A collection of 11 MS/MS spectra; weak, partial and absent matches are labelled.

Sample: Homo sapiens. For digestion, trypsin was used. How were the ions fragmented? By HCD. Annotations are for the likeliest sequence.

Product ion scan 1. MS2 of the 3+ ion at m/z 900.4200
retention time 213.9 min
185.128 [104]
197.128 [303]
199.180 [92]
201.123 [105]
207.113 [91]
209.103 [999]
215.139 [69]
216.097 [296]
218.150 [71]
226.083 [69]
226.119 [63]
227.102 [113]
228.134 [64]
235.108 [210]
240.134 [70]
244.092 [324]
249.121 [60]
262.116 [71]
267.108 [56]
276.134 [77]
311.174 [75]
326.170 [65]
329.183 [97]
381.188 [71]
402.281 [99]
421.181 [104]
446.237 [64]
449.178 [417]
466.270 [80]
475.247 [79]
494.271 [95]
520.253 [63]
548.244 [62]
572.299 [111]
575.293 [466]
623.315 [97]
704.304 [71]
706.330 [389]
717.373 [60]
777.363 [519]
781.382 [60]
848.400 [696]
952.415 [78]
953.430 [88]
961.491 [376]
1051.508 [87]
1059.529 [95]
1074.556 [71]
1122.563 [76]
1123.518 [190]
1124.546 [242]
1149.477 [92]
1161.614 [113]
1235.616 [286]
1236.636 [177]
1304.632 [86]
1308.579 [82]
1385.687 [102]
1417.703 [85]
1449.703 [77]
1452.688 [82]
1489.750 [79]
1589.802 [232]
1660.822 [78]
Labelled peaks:
- y5, 575.29
- y6 +M, 706.33
- y7 +A, 777.36
- y8 +A, 848.40
- y9 +L, 961.49
- y10 +L, 1074.56
- y11 +S, 1161.61
- b2 +NE, 244.09
- y11-H2O²⁺, 572.30
- y15-NH3, 1660.82
- b2-H2O, 226.08
- a2, 216.10
- internal-QLS, 329.18
Peptide candidates:
* NEMNC(+57.02)KEDQFQLSLLAAMGNTQR isolated at M+1 - probable
Taxon: Homo sapiens

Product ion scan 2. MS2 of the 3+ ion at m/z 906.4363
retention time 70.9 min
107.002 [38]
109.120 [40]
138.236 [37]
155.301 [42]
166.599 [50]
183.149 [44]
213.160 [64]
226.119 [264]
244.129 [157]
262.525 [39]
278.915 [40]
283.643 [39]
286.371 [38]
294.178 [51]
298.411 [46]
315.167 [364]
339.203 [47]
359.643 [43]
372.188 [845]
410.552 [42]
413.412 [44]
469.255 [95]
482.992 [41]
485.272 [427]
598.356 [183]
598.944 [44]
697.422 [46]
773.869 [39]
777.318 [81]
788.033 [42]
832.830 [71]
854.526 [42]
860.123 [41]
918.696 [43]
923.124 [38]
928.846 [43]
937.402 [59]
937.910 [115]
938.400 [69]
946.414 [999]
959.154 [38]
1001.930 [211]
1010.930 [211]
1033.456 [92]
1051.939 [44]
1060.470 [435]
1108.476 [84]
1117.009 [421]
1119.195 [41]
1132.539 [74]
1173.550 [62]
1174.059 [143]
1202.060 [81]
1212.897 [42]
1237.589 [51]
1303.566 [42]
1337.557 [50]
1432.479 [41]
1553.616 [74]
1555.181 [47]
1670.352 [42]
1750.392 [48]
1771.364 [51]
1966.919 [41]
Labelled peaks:
- y3 +FFR, 469.26
- y9, 1108.48
- y12 +GGD, 1337.56
- y14 +SE, 1553.62
- y14²⁺, 777.32
- y17²⁺ +PIQ, 946.41
- y18²⁺ +E, 1010.93
- y19²⁺ +V, 1060.47
- y20²⁺ +I, 1117.01
- y21²⁺ +I, 1173.55
- y22²⁺ +G, 1202.06
- y23²⁺ +A, 1237.59
- b2 +(+43.01)-TV, 244.13
- b3 +A, 315.17
- b4 +G, 372.19
- b5 +I, 485.27
- b6 +I, 598.36
- b7 +V, 697.42
- y4-H2O²⁺, 283.64
- y15-NH3²⁺, 832.83
- y17-H2O²⁺, 937.40
- y17-NH3²⁺, 937.91
- y18-H2O²⁺, 1001.93
- b2-H2O, 226.12
- internal-IV, 213.16
- internal-PIQ, 339.20
- y21²⁺ 13C, 1174.06
Peptide candidates:
* (+43.01)-TVAGIIVEPIQSEGGDNHASDDFFR - probable
Precursor mass error: +5.2 ppm
Taxon: Homo sapiens

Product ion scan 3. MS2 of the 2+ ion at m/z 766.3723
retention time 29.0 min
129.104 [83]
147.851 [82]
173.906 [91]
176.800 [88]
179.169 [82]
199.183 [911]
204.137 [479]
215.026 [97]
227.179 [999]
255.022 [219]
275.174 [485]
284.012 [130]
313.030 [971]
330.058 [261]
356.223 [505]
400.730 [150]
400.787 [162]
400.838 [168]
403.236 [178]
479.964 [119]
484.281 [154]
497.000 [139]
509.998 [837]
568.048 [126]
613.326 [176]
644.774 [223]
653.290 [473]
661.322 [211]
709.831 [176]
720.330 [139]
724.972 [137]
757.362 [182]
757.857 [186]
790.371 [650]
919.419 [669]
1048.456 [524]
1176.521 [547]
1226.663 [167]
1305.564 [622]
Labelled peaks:
- y2 +QK, 275.17
- y7, 919.42
- b4, 484.28
- b5 +E, 613.33
- y1-H2O, 129.10
- p-H2O²⁺, 757.36
- p-NH3²⁺, 757.86
Peptide candidates:
* (+42.01)-ALEKEEEEEKQK - probable
Precursor mass error: -7.4 ppm
Taxon: Homo sapiens

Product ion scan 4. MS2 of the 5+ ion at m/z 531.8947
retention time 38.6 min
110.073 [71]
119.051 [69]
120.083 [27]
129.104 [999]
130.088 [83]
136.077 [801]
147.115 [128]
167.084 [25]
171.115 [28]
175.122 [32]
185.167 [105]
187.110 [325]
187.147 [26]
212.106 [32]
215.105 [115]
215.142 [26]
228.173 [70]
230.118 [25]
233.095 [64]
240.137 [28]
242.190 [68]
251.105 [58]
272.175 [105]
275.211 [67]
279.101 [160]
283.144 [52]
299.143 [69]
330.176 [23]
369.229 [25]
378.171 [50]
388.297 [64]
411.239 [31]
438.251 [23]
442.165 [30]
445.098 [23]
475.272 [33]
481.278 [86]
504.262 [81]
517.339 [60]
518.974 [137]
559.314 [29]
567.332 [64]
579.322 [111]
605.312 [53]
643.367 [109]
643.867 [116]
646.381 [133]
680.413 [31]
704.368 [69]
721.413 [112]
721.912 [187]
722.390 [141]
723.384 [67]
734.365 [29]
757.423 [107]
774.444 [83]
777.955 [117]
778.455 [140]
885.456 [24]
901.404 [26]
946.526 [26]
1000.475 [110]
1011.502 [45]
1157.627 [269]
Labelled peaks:
- y1 +K, 147.12
- y14²⁺, 721.41
- y14³⁺, 481.28
- y15²⁺ +L, 777.96
- y15³⁺, 518.97
- y1-H2O, 129.10
- y1-NH3, 130.09
- y14²⁺ 13C, 721.91
- y15²⁺ 13C, 778.46
Peptide candidates:
* EGTRVASIETGLAAAAAKLAQQELQ(+0.98)K - outside chance
* EGTRVASIETGLAAAAAKLAQ(+0.98)QELQK - outside chance
* EGTRVASIETGLAAAAAKLAQQ(+0.98)ELQK - outside chance
The site of the modification is ambiguous.

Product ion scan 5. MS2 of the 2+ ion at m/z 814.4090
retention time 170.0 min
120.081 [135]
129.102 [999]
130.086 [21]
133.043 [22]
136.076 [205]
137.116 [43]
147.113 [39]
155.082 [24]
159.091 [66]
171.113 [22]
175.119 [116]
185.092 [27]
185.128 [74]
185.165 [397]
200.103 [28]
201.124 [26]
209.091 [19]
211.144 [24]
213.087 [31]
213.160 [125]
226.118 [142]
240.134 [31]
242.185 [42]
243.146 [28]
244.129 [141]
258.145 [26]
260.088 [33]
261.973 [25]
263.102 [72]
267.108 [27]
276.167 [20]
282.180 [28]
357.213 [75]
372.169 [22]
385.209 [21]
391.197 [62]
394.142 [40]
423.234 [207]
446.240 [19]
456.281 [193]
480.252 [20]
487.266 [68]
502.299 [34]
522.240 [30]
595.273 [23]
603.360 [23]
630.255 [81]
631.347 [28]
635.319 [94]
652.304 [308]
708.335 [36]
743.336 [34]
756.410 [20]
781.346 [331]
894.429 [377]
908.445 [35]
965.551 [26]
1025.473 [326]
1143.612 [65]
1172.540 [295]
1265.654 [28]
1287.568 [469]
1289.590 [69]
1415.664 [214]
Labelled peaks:
- y1 +R, 175.12
- y2 +T, 276.17
- y3 +F, 423.23
- y6 +GGD, 652.30
- y7 +Q(+0.98), 781.35
- y8 +I, 894.43
- y9 +M, 1025.47
- y10 +F, 1172.54
- y11 +D, 1287.57
- y12 +K, 1415.66
- y12²⁺, 708.34
- b2 +VI, 213.16
- b4 +KD, 456.28
- b8-NH3²⁺, 480.25
- a2, 185.17
- internal-IK, 242.19
- internal-KD, 244.13
- internal-DF, 263.10
- internal-IKD, 357.21
- internal-KDF, 391.20
- internal-DFM, 394.14
- internal-KDFM, 522.24
- Imm-F, 120.08
Peptide candidates:
* VIKDFMIQ(+0.98)GGDFTR - secure
Precursor mass error: -2.5 ppm
Taxon: Homo sapiens

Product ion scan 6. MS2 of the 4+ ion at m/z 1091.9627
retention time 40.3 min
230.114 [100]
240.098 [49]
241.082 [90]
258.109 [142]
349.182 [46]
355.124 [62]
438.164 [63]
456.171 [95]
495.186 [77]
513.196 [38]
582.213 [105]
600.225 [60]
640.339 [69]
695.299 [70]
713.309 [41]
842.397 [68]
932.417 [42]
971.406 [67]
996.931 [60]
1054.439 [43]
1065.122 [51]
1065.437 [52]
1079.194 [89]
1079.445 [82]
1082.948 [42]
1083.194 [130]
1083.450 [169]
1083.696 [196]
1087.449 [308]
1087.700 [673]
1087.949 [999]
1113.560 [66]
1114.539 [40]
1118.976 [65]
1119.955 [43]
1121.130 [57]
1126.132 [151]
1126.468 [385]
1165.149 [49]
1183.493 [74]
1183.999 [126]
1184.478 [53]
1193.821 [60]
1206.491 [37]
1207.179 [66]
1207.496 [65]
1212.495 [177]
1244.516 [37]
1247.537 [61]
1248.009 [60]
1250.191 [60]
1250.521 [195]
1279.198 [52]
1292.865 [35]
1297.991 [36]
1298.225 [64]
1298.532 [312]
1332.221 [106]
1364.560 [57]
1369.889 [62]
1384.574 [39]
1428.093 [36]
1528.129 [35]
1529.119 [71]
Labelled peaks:
- y3 +SSR, 349.18
- y5 +KY, 640.34
- y7 +SD, 842.40
- y10 +GTL, 1113.56
- y16²⁺, 932.42
- y17²⁺ +E, 996.93
- y18²⁺ +D, 1054.44
- y19²⁺ +E, 1118.98
- y20²⁺ +E, 1183.49
- y21²⁺ +Q, 1247.54
- y27²⁺, 1528.13
- y30³⁺ +PSH, 1126.13
- y33³⁺ +GSD, 1212.50
- y34³⁺ +L, 1250.19
- y35³⁺ +S, 1279.20
- y36³⁺ +G, 1298.23
- y38³⁺ +NT, 1369.89
- b2 +QE, 258.11
- b2-H2O, 240.10
- b2-NH3, 241.08
- b3-NH3, 355.12
- b4-NH3, 456.17
- b5-NH3, 513.20
- b6-NH3, 600.23
- b7-NH3, 713.31
- b10-H2O, 971.41
- a2, 230.11
- p-H2O⁴⁺, 1087.45
- p-NH3⁴⁺, 1087.70
- p-NH3⁴⁺ 13C, 1087.95
- y30³⁺ 13C, 1126.47
- y20²⁺ 13C, 1184.00
- y34³⁺ 13C, 1250.52
Peptide candidates:
* QENTGSLGSDPSHSNSTATQEEDEEEEESFGTLSDKYSSR - probable
Precursor mass error: -0.4 ppm
Taxon: Homo sapiens

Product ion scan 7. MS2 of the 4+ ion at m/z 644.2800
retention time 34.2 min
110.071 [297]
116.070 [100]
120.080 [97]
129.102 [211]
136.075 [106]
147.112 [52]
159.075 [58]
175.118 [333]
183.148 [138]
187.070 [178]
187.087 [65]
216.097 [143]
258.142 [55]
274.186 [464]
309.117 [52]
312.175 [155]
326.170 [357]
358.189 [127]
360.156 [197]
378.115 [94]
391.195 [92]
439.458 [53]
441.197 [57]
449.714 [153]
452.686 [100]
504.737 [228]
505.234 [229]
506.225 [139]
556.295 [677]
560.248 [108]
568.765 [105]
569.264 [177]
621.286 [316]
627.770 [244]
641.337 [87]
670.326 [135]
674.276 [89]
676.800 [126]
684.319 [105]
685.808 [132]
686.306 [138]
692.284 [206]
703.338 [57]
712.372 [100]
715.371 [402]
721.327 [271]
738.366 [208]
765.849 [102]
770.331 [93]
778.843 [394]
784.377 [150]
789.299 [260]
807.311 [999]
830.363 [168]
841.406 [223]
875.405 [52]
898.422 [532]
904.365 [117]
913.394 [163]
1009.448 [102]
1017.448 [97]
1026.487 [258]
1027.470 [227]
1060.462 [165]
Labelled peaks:
- y1 +R, 175.12
- y2 +H, 312.18
- y4 +PF, 556.30
- y7 +GGN, 784.38
- y8 +G, 841.41
- y9 +G, 898.42
- y9²⁺, 449.71
- y10 +Q, 1026.49
- y12²⁺ +SQ, 621.29
- y13²⁺ +E, 685.81
- y14²⁺ +A, 721.33
- y15²⁺ +D, 778.84
- b3 +KFD, 391.20
- b4 +D, 506.23
- b6 +GE, 692.28
- b7 +D, 807.31
- b8 +P, 904.37
- b8²⁺, 452.69
- b9 +L, 1017.45
- y9-NH3²⁺, 441.20
- y10-NH3, 1009.45
- y10-NH3²⁺, 505.23
- y11-NH3²⁺, 569.26
- y13-H2O²⁺, 676.80
- y15-NH3²⁺, 770.33
- y17-NH3²⁺, 875.41
- b6-H2O, 674.28
- b7-H2O, 789.30
- internal-GE-CO, 159.08
- internal-GE, 187.07
- internal-SQ, 216.10
- internal-DPL, 326.17
- Imm-H, 110.07
- Imm-F, 120.08
- y13²⁺ 13C, 686.31
Peptide candidates:
* KFDDGEDPLDAESQQGGGGNPFHR isolated at M+1 - probable
Taxon: Homo sapiens

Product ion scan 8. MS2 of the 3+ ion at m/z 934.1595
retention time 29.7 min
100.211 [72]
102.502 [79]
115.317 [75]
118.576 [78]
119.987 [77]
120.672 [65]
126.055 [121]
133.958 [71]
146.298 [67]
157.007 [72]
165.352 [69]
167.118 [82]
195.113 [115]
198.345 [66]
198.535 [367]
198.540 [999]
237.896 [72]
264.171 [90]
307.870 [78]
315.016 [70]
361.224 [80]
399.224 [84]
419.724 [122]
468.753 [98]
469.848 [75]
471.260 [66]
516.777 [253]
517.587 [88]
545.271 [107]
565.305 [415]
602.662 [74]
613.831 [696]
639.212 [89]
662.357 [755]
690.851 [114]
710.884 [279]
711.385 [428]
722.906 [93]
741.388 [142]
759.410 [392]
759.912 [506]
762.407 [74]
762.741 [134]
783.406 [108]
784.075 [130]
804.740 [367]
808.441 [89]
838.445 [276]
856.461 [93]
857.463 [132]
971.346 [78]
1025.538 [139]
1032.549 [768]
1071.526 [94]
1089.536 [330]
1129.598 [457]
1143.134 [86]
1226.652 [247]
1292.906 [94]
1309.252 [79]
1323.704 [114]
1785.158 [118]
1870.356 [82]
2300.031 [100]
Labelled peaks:
- y9, 741.39
- y10 +P, 838.45
- y10²⁺, 419.72
- y12 +PP, 1032.55
- y12²⁺, 516.78
- y13 +P, 1129.60
- y13²⁺, 565.31
- y14 +P, 1226.65
- y14²⁺, 613.83
- y15 +P, 1323.70
- y15²⁺, 662.36
- y16²⁺ +P, 710.88
- y17²⁺ +P, 759.41
- y19²⁺ +PP, 856.46
- b9, 1089.54
- b9²⁺, 545.27
- b12²⁺ +PPP, 690.85
- b9-CH4SO, 1025.54
- b9-H2O, 1071.53
- internal-PP-CO, 167.12
- internal-PP, 195.11
- y16²⁺ 13C, 711.39
- y17²⁺ 13C, 759.91
Peptide candidates:
* LTQSKQQQM(+15.99)PPPPPPPPPPPPAGGTGGK - probable
Precursor mass error: +6.7 ppm
Taxon: Homo sapiens

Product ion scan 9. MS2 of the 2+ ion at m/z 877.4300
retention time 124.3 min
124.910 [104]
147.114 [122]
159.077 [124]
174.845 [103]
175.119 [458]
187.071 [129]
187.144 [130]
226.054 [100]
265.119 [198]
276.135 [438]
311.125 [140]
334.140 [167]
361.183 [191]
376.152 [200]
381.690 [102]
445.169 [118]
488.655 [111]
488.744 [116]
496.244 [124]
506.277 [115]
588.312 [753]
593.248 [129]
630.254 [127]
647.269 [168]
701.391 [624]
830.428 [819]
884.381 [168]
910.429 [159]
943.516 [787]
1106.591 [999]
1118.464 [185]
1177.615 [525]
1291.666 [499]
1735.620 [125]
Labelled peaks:
- y1 +R, 175.12
- y3 +GE, 361.18
- y6 +GGL, 588.31
- y7 +L, 701.39
- y8 +E, 830.43
- y9 +L, 943.52
- y10 +Y, 1106.59
- y11 +A, 1177.62
- y12 +N, 1291.67
- b2 +DA, 187.07
- b3 +F, 334.14
- b6 +QNA, 647.27
- b4-NH3, 445.17
- b6-NH3, 630.25
- a2, 159.08
- internal-FQ, 276.14
Peptide candidates:
* DAFQNAYLELGGLGER isolated at M+1 - probable
Taxon: Homo sapiens

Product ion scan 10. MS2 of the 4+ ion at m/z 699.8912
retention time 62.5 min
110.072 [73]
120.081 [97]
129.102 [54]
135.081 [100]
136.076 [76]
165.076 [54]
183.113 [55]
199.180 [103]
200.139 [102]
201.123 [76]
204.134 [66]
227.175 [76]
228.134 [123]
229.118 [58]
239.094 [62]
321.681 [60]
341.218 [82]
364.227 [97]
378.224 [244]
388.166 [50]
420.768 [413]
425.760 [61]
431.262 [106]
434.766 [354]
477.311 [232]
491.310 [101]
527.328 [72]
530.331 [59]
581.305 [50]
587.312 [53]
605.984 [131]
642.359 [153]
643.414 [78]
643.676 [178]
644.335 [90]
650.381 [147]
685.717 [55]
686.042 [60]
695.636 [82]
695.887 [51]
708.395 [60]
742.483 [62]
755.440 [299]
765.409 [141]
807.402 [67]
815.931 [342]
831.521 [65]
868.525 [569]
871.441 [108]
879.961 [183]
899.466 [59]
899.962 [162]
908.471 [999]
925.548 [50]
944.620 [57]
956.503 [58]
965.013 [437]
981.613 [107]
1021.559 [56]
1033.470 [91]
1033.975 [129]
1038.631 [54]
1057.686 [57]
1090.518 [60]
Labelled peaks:
- y2 +GK, 204.13
- y4 +NL, 431.26
- y5 +V, 530.33
- y6 +L, 643.41
- y7 +V, 742.48
- y11²⁺, 650.38
- y13²⁺ +DD, 765.41
- y14²⁺ +T, 815.93
- y15²⁺ +Q, 879.96
- y16²⁺ +G, 908.47
- y16³⁺, 605.98
- y17²⁺ +L, 965.01
- y17³⁺, 643.68
- y18²⁺ +L, 1021.56
- b4, 527.33
- b5 +D, 642.36
- b5²⁺, 321.68
- b6 +L, 755.44
- b6²⁺, 378.22
- b7 +L, 868.53
- b7²⁺, 434.77
- b8 +L, 981.61
- b8²⁺, 491.31
- b9 +G, 1038.63
- y1-H2O, 129.10
- y15-NH3²⁺, 871.44
- y16-H2O²⁺, 899.47
- y16-NH3²⁺, 899.96
- y17-NH3²⁺, 956.50
- b7-H2O²⁺, 425.76
- p-NH3⁴⁺, 695.64
- internal-LL-CO, 199.18
- internal-NL-CO, 200.14
- internal-ID-CO, 201.12
- internal-LL, 227.18
- internal-NL, 228.13
- internal-ID, 229.12
- Imm-H, 110.07
- Imm-Y, 136.08
- p-NH3⁴⁺ 13C, 695.89
Peptide candidates:
* RKEIDLLLGQTDDTRYHVLVNLGK - secure
Precursor mass error: +2.3 ppm
Taxon: Homo sapiens

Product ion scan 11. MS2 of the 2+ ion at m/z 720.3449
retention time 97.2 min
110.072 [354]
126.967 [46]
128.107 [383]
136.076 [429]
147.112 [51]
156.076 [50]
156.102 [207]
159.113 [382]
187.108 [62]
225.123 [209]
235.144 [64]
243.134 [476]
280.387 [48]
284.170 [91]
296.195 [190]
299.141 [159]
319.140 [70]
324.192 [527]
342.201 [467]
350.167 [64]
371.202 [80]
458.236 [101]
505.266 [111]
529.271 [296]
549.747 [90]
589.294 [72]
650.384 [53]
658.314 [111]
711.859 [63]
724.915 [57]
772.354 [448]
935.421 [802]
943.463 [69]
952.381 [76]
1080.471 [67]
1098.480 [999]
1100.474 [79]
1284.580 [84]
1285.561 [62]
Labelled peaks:
- y1 +K, 147.11
- y2 +H, 284.17
- y3 +S, 371.20
- y4 +S, 458.24
- y5 +A, 529.27
- y6 +E, 658.31
- y7 +N, 772.35
- y8 +Y, 935.42
- y9 +Y, 1098.48
- y9²⁺, 549.75
- y11 +SV, 1284.58
- b1 +(+42.01)-I, 156.10
- b2 +S, 243.13
- b3 +V, 342.20
- b4 +Y, 505.27
- y9-H2O, 1080.47
- b2-H2O, 225.12
- b3-H2O, 324.19
- a1, 128.11
- internal-SV-CO, 159.11
- internal-SV, 187.11
- internal-SVY, 350.17
- Imm-H, 110.07
- Imm-Y, 136.08
Peptide candidates:
* (+42.01)-ISVYYNEASSHK - secure
Precursor mass error: +1.7 ppm
Taxon: Homo sapiens